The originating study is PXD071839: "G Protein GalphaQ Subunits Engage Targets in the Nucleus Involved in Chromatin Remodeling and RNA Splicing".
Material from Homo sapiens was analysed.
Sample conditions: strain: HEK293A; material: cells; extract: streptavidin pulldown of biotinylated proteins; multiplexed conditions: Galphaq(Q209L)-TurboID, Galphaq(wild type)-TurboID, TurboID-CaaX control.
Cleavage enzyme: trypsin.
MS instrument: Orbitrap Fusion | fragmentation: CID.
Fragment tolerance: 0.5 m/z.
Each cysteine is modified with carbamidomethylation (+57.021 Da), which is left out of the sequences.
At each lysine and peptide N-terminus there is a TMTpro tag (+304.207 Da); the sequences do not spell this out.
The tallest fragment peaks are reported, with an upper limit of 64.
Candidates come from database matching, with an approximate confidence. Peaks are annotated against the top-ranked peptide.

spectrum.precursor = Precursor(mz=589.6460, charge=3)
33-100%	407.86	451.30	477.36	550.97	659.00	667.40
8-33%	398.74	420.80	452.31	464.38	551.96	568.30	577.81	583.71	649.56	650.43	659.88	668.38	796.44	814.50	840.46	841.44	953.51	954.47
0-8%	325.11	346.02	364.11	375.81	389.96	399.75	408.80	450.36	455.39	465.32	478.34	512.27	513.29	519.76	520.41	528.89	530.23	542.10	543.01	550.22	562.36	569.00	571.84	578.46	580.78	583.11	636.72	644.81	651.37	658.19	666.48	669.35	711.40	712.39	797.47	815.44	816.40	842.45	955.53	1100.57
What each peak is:
451.30 y1+
667.40 y3+
814.50 y4+
407.86 y4++
464.38 y5++
528.89 y6++
711.40 b3+
840.46 b4+
420.80 b4++
953.51 b5+
477.36 b5++
1100.57 b6+
550.97 b6++
659.00 b8++
796.44 y4-H2O+
398.74 y4-H2O++
452.31 y1+ M+1
668.38 y3+ M+1
712.39 b3+ M+1
815.44 y4+ M+1
841.44 b4+ M+1
954.47 b5+ M+1
Candidates, best first:
#1 DYQELM[Oxidation]N[Deamidated]TK (confident, 98%)
Calculated mass: 1765.9053 Da; Error: +6.1 ppm; Share of listed intensity explained: 71%; Backbone bonds with an ion: 5 of 8; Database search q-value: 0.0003; Organism: Homo sapiens